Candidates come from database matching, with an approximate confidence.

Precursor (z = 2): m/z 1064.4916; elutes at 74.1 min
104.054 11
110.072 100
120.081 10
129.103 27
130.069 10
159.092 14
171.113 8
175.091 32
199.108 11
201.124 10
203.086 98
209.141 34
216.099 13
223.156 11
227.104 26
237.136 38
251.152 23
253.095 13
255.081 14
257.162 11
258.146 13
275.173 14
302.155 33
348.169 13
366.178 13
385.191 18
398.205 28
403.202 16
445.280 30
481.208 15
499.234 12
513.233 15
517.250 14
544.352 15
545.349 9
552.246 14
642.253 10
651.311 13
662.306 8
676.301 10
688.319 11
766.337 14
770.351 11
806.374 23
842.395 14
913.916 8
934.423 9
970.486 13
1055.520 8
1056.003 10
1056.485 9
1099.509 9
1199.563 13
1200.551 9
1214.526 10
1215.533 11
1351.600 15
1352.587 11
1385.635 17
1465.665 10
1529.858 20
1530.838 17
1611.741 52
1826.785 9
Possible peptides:
  MAVTNPEWNDKTEVDHIE (prob. 99%)
Molecular formula: C91H138N24O33S | Error: +5.1 ppm | Matched intensity: 58% | Bond coverage: 11 of 17 | Source protein: Hgt19p (HGT19, Q5A7L9) | Species: Candida albicans | Measured neutral mass: 2126.969 Da
Marked peaks:
M immonium	104.05
H immonium	110.07
W immonium	159.09
internal AV	171.11
a2	175.09
internal PE-CO	199.11
internal VT	201.12
b2	203.09
internal TN	216.10
internal HI-CO	223.16
internal PE	227.10
internal HI	251.15
internal DH	253.10
b3	302.16
b4-H2O	385.19
y3	398.21
b4	403.20
b5-H2O	499.23
y4	513.23
b5	517.25
internal PEWND	642.25
internal PEWNDK	770.35
y13^2	806.37
y7	842.40
y15^2	913.92
b16^2	934.42
y8	970.49
y10	1199.56
y11	1385.64
y13	1611.74
Probable co-eluting peptide: HVEDAVDNDKNVFVVGIQK, charge 2, m/z 1063.55; its peaks: b2 237.14, y2 275.17, b3 366.18, y4 445.28, b4 481.21, y5 544.35, b5 552.25, b6 651.31, b7 766.34

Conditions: Sample source (organism): Candida albicans. Isolated mitochondria; filter-aided sample preparation with trypsin digestion on 30 kDa spin filters; LC-MS/MS on an LTQ Orbitrap Elite. The protease here was trypsin. Instrument used: LTQ Orbitrap Elite. Fragmentation used: HCD.